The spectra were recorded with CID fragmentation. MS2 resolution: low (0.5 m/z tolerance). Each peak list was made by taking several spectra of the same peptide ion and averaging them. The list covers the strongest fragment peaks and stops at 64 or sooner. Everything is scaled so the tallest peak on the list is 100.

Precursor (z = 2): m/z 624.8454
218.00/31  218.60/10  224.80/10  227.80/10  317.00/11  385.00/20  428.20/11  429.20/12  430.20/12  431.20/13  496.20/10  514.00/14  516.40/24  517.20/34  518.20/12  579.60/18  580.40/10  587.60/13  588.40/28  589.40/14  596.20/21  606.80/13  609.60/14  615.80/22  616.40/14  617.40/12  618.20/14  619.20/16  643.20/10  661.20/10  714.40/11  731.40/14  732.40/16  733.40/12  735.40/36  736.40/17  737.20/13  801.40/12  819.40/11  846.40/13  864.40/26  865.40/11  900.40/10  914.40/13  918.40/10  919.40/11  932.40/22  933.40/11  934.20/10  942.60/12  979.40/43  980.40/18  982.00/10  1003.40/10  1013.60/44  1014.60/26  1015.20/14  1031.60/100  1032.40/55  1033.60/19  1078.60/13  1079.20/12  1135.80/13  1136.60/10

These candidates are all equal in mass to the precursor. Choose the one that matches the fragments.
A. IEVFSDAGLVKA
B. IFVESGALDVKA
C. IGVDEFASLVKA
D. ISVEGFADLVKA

IGVDEFASLVKA (C). Matches (b and y ions) = 8 for A, 7 for B, 18 for C and 10 for D.

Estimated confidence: 99%
Peak annotations: y2 at 218.00, y3 at 317.00, b4 at 385.00, y4 at 430.20, b5-H2O at 496.20, b5 at 514.00, y5 at 517.20, y5 13C at 518.20, y6 at 588.40, y6 13C at 589.40, p-H2O 2+ at 615.80, b6-H2O at 643.20, b6 at 661.20, b7 at 732.40, y7 at 735.40, y7 13C at 736.40, b8-H2O at 801.40, b8 at 819.40, y8-H2O at 846.40, y8 at 864.40, y8 13C at 865.40, b9-H2O at 914.40, b9 at 932.40, b9 13C at 933.40, y9 at 979.40, y9 13C at 980.40, b10-H2O at 1013.60, b10-H2O 13C at 1014.60, b10 at 1031.60, b10 13C at 1032.40, y10 at 1078.60